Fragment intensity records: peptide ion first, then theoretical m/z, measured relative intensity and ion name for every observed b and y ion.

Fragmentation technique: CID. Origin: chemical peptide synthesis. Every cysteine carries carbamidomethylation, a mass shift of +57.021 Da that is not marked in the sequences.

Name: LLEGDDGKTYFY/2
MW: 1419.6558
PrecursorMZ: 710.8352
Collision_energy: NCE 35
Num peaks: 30
227.175 18 b2+
329.150 55 y2+
356.218 12 b3+
389.692 1 y6++
413.239 3 b4+
414.709 1 b8++
447.206 1 y7++
465.232 1 b9++
492.213 4 y3+
504.719 1 y8++
528.266 16 b5+
533.230 13 y9++
546.764 7 b10++
593.261 7 y4+
597.751 56 y10++
620.298 50 b11++
643.293 16 b6+
654.293 14 y11++
700.315 1 b7+
721.356 5 y5+
778.377 26 y6+
828.410 21 b8+
893.404 26 y7+
929.457 17 b9+
1008.431 12 y8+
1065.452 62 y9+
1092.521 100 b10+
1194.495 76 y10+
1239.589 62 b11+
1307.579 2 y11+

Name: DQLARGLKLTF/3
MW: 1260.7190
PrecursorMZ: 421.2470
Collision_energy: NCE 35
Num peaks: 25
166.086 5 y1+
244.093 23 b2+
254.660 1 y4++
267.134 1 y2+
292.661 2 b5++
311.202 1 y5++
321.172 1 b6++
357.177 4 b3+
380.218 1 y3+
428.214 1 b4+
441.761 1 b8++
453.282 34 y8++
498.303 1 b9++
508.313 3 y4+
509.824 100 y9++
548.827 7 b10++
573.853 1 y10++
584.315 1 b5+
621.397 1 y5+
641.337 1 b6+
678.419 2 y6+
754.421 1 b7+
834.520 1 y7+
882.516 1 b8+
905.557 1 y8+

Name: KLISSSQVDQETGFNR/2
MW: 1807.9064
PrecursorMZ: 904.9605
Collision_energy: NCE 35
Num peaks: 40
289.162 5 y2+
355.270 10 b3+
422.250 1 b8++
436.230 6 y3+
442.302 8 b4+
479.764 1 b9++
483.717 2 y8++
493.252 22 y4+
529.334 8 b5+
533.252 1 y9++
594.299 45 y5+
597.281 1 y10++
608.314 1 b11++
616.366 7 b6+
640.797 1 y11++
658.838 1 b12++
684.313 2 y12++
687.349 2 b13++
723.342 23 y6+
744.425 14 b7+
760.883 1 b14++
817.905 3 b15++
840.913 16 y15++
843.493 30 b8+
851.401 100 y7+
958.520 70 b9+
966.428 65 y8+
1065.496 36 y9+
1086.579 10 b10+
1193.555 21 y10+
1215.622 20 b11+
1280.587 34 y11+
1316.669 9 b12+
1367.619 27 y12+
1373.691 3 b13+
1454.651 54 y13+
1520.759 5 b14+
1567.735 20 y14+
1634.802 5 b15+
1680.819 6 y15+

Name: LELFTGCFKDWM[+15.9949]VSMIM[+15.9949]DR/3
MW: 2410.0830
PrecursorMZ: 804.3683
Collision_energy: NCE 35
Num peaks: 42
243.134 9 b2+
290.146 2 y2+
341.157 1 y5++
356.218 9 b3+
384.673 1 y6++
434.207 2 y7++
437.181 7 y3+
503.286 8 b4+
507.724 6 y8++
550.265 22 y4+
600.764 6 y9++
604.334 8 b5+
606.292 1 b10++
658.278 4 y10++
661.356 8 b6+
681.306 23 y5+
699.332 12 b11++
722.325 12 y11++
768.338 72 y6+
772.849 30 b12++
795.859 14 y12++
821.386 5 b7+
822.383 17 b13++
865.899 6 b14++
867.406 41 y7+
875.875 11 y13++
904.385 69 y14++
931.420 9 b15++
954.909 100 y15++
968.455 6 b8+
1014.442 13 y8+
1028.443 81 y16++
1096.550 4 b9+
1118.993 6 b18++
1200.521 2 y9+
1211.577 8 b10+
1315.548 2 y10+
1443.643 1 y11+
1544.691 1 b12+
1643.760 1 b13+
1730.792 1 b14+
1861.832 1 b15+

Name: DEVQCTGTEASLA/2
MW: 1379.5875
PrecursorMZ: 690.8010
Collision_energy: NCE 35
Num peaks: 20
203.139 5 y2+
245.077 16 b2+
290.171 10 y3+
344.145 18 b3+
361.208 10 y4+
472.204 36 b4+
490.251 37 y5+
632.234 100 b5+
648.320 40 y7+
733.282 28 b6+
749.368 32 y8+
790.304 9 b7+
891.351 25 b8+
909.398 48 y9+
1020.394 20 b9+
1037.457 36 y10+
1091.431 27 b10+
1136.525 11 y11+
1178.463 21 b11+
1291.547 1 b12+

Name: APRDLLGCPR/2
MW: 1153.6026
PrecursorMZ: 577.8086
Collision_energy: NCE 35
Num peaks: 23
169.097 3 b2+
175.119 14 y1+
272.172 21 y2+
277.158 5 b5++
325.198 10 b3+
358.200 3 y6++
362.211 8 b7++
432.202 21 y3+
440.225 45 b4+
442.226 16 b8++
489.224 100 y4+
493.764 72 y8++
542.290 55 y9++
553.309 45 b5+
602.308 29 y5+
666.393 37 b6+
715.392 80 y6+
723.415 18 b7+
830.419 73 y7+
883.445 56 b8+
980.498 13 b9+
986.520 1 y8+
1083.573 1 y9+

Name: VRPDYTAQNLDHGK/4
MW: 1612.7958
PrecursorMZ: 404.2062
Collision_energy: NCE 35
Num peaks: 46
128.592 1 b2++
147.113 1 y1+
171.100 6 y3++
177.118 1 b3++
190.440 1 y5+++
204.134 2 y2+
228.454 1 y6+++
228.614 1 y4++
234.632 3 b4++
256.177 9 b2+
271.140 1 y7+++
285.156 3 y5++
294.819 8 y8+++
316.164 11 b5++
328.502 25 y9+++
341.193 9 y3+
342.177 8 y6++
353.230 7 b3+
366.687 47 b6++
382.856 6 y10+++
402.206 1 b7++
406.206 1 y7++
421.198 1 y11+++
441.725 100 y8++
453.549 34 y12+++
456.220 18 y4+
466.235 2 b8++
468.257 13 b4+
489.904 9 b13+++
492.249 47 y9++
505.583 10 y13+++
523.257 2 b9++
569.304 3 y5+
573.781 2 y10++
631.294 15 y11++
631.320 15 b5+
637.312 1 b11++
679.820 1 y12++
683.347 2 y6+
732.367 2 b6+
734.352 1 b13++
757.871 1 y13++
803.405 1 b7+
811.406 1 y7+
882.443 1 y8+
983.490 1 y9+

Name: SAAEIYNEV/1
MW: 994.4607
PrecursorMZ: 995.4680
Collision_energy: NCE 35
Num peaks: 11
359.156 2 b4+
361.172 1 y3+
472.240 12 b5+
524.235 16 y4+
635.304 21 b6+
637.319 13 y5+
749.346 13 b7+
766.362 4 y6+
837.399 7 y7+
878.389 100 b8+
908.436 1 y8+

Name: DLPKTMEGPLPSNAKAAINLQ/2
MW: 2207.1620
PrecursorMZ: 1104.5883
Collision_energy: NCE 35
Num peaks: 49
326.171 1 b3+
374.203 2 y3+
454.266 1 b4+
487.287 3 y4+
515.288 1 y10++
555.314 4 b5+
558.325 2 y5+
590.308 1 b11++
620.356 1 y12++
629.362 4 y6+
633.824 1 b12++
686.354 3 b6+
697.394 2 y14++
726.364 1 b14++
757.457 9 y7+
790.411 2 b15++
815.397 16 b7+
827.435 2 y16++
828.494 6 y8+
861.448 12 b17++
872.418 4 b8+
917.990 70 b18++
942.006 4 y18++
942.537 8 y9+
969.471 3 b9+
975.012 24 b19++
990.533 100 y19++
1029.569 3 y10+
1031.554 59 b20++
1047.075 89 y20++
1082.555 33 b10+
1126.621 41 y11+
1179.608 2 b11+
1239.706 2 y12+
1266.640 4 b12+
1336.758 18 y13+
1380.683 5 b13+
1393.780 50 y14+
1451.720 7 b14+
1522.822 10 y15+
1579.815 9 b15+
1650.852 5 b16+
1653.863 7 y16+
1721.889 7 b17+
1754.911 8 y17+
1834.973 9 b18+
1883.005 1 y18+
1949.016 1 b19+
1980.058 1 y19+